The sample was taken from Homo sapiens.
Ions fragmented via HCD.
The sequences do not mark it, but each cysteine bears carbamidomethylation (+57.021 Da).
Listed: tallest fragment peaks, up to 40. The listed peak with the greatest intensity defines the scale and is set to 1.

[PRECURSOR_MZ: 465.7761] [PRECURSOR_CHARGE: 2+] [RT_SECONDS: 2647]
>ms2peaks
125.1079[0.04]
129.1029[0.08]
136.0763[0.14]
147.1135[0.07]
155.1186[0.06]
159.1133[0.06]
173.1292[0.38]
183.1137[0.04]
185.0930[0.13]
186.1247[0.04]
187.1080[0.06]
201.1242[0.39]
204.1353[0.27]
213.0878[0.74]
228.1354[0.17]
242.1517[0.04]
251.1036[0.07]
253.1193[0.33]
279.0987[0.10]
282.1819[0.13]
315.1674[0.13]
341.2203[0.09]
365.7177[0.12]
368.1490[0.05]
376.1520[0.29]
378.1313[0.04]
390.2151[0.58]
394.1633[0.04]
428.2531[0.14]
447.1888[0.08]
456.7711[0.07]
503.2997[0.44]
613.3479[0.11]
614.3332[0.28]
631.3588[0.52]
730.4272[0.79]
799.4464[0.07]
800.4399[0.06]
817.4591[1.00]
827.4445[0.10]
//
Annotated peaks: y1 at 147.1135, y2 at 204.1353, y3 at 390.2151, y4 at 503.2997, y5 at 631.3588, y6 at 730.4272, y6²⁺ at 365.7177, y7 at 817.4591, b2 at 201.1242, b4 at 428.2531, y1-H2O at 129.1029, y2-H2O at 186.1247, y2-NH3 at 187.1080, y5-NH3 at 614.3332, y7-H2O at 799.4464, y7-NH3 at 800.4399, b2-H2O at 183.1137, b3-H2O at 282.1819, a2 at 173.1292, precursor-H2O²⁺ at 456.7711, VQ internal at 228.1354, QI internal at 242.1517, SVQ internal at 315.1674, VQI internal at 341.2203
Putative peptide: LSVQIWGK - confident
Modified residues: none | Formula: C44H71N11O11 | Calculated mass: 929.5335 Da | Precursor error: +4.5 ppm | From protein: Ribitol-5-phosphate xylosyltransferase 1 (RXYLT1, Q9Y2B1) | Residues: 98-105 | Taxon: Homo sapiens | Neutral mass: 929.538 Da | Stretches of unproven order: none